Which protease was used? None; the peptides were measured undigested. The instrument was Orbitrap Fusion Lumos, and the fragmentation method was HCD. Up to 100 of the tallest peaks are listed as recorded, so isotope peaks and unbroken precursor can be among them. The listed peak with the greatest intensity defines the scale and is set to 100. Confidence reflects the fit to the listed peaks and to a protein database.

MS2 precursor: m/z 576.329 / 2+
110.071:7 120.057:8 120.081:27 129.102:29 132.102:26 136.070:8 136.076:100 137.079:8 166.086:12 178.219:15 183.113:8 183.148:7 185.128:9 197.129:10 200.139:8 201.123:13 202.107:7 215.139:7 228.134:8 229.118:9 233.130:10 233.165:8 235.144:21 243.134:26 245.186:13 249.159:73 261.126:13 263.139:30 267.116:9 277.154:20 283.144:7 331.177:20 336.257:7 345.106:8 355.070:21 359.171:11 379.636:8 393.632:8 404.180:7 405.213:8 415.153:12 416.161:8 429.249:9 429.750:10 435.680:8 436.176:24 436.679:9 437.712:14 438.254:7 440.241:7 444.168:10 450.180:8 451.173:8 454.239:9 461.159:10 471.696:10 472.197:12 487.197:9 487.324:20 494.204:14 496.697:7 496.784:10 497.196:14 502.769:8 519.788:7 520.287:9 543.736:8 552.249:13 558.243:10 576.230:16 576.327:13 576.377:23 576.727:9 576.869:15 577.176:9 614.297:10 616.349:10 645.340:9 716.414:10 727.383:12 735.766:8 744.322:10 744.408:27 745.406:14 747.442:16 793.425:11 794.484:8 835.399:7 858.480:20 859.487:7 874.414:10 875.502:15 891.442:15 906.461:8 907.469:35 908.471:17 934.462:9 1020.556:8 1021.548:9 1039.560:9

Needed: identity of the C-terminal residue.
Leucine or isoleucine (L/I)

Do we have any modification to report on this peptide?
Reportable modification: yes; oxidation on M4.

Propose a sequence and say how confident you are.
IYQM[+15.9949]LKNLL
Confidence: 99%

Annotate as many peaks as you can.
y1	132.10
y2	245.19
y4	487.32
y6	747.44
y7	875.50
y7^2+	438.25
y8^2+	519.79
b2	277.15
b3	405.21
b4	552.25
b6	793.43
b7	907.47
b7^2+	454.24
b8	1020.56
y7-17	858.48
a2	249.16
precursor^2+	576.33
Imm-Y	136.08
Imm-Y isotope	137.08
y8^2+ isotope	520.29
y7-17 isotope	859.49
b7 isotope	908.47

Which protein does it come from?
Ubiquitin conjugation factor E4 A (UBE4A, Q14139), residues 381 to 389.

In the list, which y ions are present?
y1, y2, y4, y6, y7 and y8.